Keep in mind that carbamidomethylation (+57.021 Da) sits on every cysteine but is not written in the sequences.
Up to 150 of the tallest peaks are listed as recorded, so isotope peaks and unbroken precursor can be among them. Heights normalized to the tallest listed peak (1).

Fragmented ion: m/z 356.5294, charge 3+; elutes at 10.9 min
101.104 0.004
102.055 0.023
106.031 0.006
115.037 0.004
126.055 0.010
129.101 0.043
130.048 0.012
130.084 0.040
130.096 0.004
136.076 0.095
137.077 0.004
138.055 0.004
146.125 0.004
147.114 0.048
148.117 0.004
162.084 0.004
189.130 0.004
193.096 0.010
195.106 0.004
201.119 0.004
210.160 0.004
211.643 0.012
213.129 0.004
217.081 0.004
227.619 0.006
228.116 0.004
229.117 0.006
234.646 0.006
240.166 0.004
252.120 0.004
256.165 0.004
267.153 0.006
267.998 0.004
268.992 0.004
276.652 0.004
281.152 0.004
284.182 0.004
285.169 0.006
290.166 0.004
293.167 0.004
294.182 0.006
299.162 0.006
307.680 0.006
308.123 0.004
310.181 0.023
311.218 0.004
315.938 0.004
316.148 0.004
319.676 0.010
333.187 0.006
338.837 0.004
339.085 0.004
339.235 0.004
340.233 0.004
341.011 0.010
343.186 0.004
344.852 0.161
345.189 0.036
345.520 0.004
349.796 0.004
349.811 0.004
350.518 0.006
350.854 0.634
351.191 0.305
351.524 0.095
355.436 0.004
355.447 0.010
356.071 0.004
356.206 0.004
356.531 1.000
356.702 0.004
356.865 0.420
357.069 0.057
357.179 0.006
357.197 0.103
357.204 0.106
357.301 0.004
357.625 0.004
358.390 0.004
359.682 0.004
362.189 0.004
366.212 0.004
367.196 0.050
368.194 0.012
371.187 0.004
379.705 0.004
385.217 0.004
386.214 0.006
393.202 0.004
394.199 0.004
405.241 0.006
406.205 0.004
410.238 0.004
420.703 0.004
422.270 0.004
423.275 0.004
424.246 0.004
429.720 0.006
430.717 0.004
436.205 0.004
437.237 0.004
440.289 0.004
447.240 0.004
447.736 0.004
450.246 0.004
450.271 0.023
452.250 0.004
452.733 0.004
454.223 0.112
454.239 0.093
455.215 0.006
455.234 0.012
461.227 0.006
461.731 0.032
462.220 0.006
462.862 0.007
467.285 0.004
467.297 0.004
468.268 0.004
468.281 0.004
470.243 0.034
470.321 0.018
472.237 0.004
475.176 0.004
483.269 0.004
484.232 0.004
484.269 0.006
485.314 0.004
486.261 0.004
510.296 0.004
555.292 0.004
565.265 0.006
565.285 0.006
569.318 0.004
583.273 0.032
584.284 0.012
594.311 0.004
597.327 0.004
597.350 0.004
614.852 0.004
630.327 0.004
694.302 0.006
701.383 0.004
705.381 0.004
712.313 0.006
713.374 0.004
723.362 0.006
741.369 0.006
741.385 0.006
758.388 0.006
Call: KKVEESGYK
Confidence: 99%
Molecular formula: C47H78N12O16 | Mass error: +0.5 ppm | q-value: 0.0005 | Observed mass: 1066.566 Da | Stretches of unproven order: none
Fragment ions: 101.104 [a1], 102.055 [Imm-E], 129.101 [b2 2+], 130.084 [y1-NH3], 136.076 [Imm-Y], 137.077 [Imm-Y isotope], 147.114 [y1], 148.117 [y1 isotope], 201.119 [int. VE-CO], 217.081 [int. ES], 227.619 [y4 2+], 228.116 [y4 2+ isotope], 229.117 [int. VE], 234.646 [b4-NH3 2+], 240.166 [b2-NH3], 299.162 [b5-NH3 2+], 307.680 [b5 2+], 308.123 [int. SGY], 310.181 [y2], 339.235 [b3-NH3], 350.518 [prec-H2O 3+], 350.854 [prec-NH3 3+], 351.191 [prec-NH3 3+ isotope], 351.524 [prec-NH3 3+ 2nd isotope], 356.531 [prec 3+], 356.865 [prec 3+ isotope], 357.197 [prec 3+ 2nd isotope], 367.196 [y3], 368.194 [y3 isotope], 371.187 [b7-NH3 2+], 379.705 [b7 2+], 406.205 [y7 2+], 436.205 [y4-H2O], 452.250 [b8-H2O 2+], 452.733 [b8-NH3 2+], 454.223 [y4], 455.234 [y4 isotope], 461.227 [b8 2+], 461.731 [y8-NH3 2+], 467.297 [b4-H2O], 468.281 [b4-NH3], 470.243 [y8 2+], 485.314 [b4], 486.261 [int. KVEE], 565.265 [y5-H2O], 583.273 [y5], 584.284 [y5 isotope], 597.327 [b5-NH3], 694.302 [y6-H2O], 701.383 [b6], 712.313 [y6], 741.385 [b7-NH3], 758.388 [b7]

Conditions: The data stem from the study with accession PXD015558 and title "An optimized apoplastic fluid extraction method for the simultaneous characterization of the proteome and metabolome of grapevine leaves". Sample origin: Vitis vinifera. Sample details: material: leaf apoplastic fluid; extract: apoplastic proteins, methanol/ammonium acetate precipitated, in-gel trypsin digest. Digestion was done with trypsin. Mass spectrometer: TripleTOF 6600.